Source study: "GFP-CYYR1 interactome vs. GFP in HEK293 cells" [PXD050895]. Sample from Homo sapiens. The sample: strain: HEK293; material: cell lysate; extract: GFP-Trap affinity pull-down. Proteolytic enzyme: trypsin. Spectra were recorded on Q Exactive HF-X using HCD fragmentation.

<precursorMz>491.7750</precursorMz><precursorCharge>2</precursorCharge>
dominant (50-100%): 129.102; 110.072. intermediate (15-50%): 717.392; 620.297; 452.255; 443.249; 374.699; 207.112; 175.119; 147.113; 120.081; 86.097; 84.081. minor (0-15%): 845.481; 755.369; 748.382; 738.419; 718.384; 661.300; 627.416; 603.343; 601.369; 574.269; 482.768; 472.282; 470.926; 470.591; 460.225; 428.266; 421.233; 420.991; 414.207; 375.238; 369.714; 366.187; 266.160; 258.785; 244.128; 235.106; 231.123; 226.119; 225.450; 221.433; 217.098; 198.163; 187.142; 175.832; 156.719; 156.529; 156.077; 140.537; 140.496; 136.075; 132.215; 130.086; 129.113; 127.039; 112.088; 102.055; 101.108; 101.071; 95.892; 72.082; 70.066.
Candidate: HKNLDTVR - 0.95
PTMs: none
Calculated monoisotopic mass: 981.5356 Da
Bonds covered: 5 of 7
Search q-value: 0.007
Protein: Katanin p80 WD40 repeat-containing subunit B1 (KATNB1, Q9BVA0)
Species: Homo sapiens
What each peak is:
72.082,Imm-V
84.081,Imm-K-NH3
86.097,Imm-L/I
101.108,Imm-K
110.072,Imm-H
112.088,Imm-R-NH3
129.113,Imm-R
175.119,y_1
266.160,b_2
375.238,y_3
482.768,p-H2O 2+
603.343,y_5
717.392,y_6
845.481,y_7